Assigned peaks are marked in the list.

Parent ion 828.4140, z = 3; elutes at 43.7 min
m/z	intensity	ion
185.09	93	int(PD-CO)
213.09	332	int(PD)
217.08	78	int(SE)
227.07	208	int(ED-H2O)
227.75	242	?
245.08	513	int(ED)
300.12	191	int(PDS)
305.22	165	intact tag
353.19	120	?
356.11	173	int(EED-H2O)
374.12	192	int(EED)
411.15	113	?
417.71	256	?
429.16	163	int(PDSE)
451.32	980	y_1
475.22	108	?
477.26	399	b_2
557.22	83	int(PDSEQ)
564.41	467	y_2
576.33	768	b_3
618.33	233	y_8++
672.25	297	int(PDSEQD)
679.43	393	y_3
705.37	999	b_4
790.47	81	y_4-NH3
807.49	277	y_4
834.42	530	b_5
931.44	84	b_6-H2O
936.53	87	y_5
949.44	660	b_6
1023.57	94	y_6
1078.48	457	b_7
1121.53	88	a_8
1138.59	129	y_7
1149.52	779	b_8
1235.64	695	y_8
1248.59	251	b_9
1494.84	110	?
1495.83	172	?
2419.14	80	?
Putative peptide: [TMTpro]-GDVEEDEAVPDSEQDIK[TMTpro]
Confidence: confident, 99%
Mods: a TMTpro tag on the N-terminus and a TMTpro tag on K17
Chemical formula: C92[13C]14H169N21[15N]4O42
Precursor error: -0.3 ppm
Matched intensity: 90%
Bonds covered: 15 of 16
Protein: Transportin-2 (TNPO2, O14787)
Position in protein: 318-334
Protein's organism: Homo sapiens
Precursor neutral mass: 2482.220 Da

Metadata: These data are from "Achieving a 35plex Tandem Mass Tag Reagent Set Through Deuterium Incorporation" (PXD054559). Sample organism: Homo sapiens. Proteolytic enzyme: trypsin. Fragmentation was carried out by HCD.